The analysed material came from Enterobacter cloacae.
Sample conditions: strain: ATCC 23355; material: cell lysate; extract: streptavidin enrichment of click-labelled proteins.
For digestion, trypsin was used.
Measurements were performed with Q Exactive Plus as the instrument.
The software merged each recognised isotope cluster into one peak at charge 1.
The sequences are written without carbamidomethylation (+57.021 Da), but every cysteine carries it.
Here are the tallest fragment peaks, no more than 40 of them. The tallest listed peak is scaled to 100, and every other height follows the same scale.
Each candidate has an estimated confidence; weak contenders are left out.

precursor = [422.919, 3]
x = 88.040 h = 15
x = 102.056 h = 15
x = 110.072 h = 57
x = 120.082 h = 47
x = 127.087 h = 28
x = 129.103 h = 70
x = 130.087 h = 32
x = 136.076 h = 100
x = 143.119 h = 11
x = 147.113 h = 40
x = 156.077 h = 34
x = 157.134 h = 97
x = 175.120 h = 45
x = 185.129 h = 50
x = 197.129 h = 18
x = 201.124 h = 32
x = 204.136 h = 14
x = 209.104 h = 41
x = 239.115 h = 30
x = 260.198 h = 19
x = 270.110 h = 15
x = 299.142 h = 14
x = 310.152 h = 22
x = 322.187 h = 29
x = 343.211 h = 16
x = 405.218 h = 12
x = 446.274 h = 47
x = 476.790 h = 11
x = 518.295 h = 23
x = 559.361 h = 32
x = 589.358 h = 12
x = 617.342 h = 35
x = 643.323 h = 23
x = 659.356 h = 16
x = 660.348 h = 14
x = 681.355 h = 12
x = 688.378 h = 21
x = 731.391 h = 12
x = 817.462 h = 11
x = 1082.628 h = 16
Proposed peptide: LAHKDIDTILK (0.99)
Molecular formula: C57H99N15O17 | Calculated monoisotopic mass: 1265.7343 Da | Intensity explained: 39% | Cleavages seen: 6 of 10 | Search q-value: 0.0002 | Observed mass: 1265.735 Da | Residues the ladder does not order: L1-A2, D5-I6, D7-I9
Assignments: y1 at 147.11, y2 at 260.20, y5 at 589.36, y7 at 817.46, y9 at 1082.63, b2 at 185.13, b3 at 322.19, y1-H2O at 129.10, y1-NH3 at 130.09, y6-NH3²⁺ at 343.21, a2 at 157.13, imm. D at 88.04, imm. H at 110.07